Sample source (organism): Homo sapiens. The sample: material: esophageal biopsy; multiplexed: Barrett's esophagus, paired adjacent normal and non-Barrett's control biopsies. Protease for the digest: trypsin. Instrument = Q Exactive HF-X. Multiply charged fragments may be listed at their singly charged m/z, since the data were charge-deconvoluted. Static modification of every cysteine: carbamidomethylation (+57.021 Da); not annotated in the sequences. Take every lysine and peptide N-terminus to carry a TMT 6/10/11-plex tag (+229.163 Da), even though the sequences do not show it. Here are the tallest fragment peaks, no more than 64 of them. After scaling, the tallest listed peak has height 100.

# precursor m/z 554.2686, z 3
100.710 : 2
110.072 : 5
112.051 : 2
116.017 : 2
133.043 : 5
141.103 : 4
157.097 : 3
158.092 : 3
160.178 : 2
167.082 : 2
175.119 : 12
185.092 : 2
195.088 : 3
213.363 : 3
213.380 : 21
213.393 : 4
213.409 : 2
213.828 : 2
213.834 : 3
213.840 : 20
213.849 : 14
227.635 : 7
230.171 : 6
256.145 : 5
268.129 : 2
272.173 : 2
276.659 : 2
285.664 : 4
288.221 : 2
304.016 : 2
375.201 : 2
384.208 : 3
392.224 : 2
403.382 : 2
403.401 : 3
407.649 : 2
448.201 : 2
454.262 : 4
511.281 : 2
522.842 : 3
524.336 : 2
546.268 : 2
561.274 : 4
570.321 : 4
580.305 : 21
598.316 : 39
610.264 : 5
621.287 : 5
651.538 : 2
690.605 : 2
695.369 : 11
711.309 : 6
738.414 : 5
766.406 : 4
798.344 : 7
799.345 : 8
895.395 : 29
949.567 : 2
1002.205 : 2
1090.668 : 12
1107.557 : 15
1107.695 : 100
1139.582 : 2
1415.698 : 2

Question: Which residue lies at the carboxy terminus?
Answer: R (arginine).

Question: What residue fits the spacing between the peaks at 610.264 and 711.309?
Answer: The distance between the peaks is 101.045, which fits the residue mass of threonine (T), 101.048.

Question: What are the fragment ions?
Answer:
175.119	y1
610.264	y5
711.309	y6
798.344	y7
895.395	y8
448.201	y8²⁺
454.262	b2
227.635	b2²⁺
511.281	b3
256.145	b3²⁺
598.316	b4
695.369	b5
766.406	b6
158.092	y1-NH3
580.305	b4-H2O
570.321	a4
738.414	a6
110.072	immonium H
133.043	immonium C(cam)
230.171	whole tag

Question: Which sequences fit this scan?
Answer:
1) SHGSPAPSTSSTCR | 0.99